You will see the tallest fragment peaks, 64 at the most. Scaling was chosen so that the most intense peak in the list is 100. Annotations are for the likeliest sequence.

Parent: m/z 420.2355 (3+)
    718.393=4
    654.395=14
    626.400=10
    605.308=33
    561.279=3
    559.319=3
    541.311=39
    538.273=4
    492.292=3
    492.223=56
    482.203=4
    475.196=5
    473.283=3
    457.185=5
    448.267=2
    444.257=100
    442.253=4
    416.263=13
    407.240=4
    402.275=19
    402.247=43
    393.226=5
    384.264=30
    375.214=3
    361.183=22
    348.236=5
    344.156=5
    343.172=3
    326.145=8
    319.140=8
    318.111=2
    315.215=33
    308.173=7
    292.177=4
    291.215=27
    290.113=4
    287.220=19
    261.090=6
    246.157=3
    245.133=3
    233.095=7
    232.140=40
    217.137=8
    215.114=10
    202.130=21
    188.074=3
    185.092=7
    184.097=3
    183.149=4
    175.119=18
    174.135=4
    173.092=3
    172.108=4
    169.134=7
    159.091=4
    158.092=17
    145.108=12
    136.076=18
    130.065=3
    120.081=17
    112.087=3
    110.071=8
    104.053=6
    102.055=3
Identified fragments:
Imm-E: 102.055
Imm-M: 104.053
Imm-R-17: 112.087
intact tag: 145.108
y_1-17: 158.092
a_1: 174.135
y_1: 175.119
b_1: 202.130
y_2-17: 215.114
int(IM-28): 217.137
y_2: 232.140
int(ME-28): 233.095
int(IM): 245.133
int(ME): 261.090
a_2: 287.220
b_2: 315.215
int(MEG): 318.111
y_3-18: 343.172
y_3-17: 344.156
y_3: 361.183
a_3: 416.263
b_3: 444.257
y_4-17: 475.196
y_4: 492.223
b_4: 541.311
y_5: 605.308
a_5: 626.400
b_5: 654.395
y_6: 718.393
Hits: {"[iTRAQ4plex]-GIEPLIMEGR": "99%"}
Monoisotopic mass: 1257.6873 Da; Precursor error: -2.1 ppm; Matched intensity: 65%; Backbone bonds with an ion: 9 of 9; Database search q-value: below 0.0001; Stretches of unproven order: none

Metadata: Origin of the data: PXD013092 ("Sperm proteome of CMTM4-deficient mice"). The origin of the sample is Mus musculus. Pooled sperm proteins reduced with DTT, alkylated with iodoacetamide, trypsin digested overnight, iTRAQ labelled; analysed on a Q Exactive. Experimental condition: material: sperm; itraq mix: Cmtm4 knockout and wild type. The protease used was trypsin. What were the spectra measured on? Q Exactive.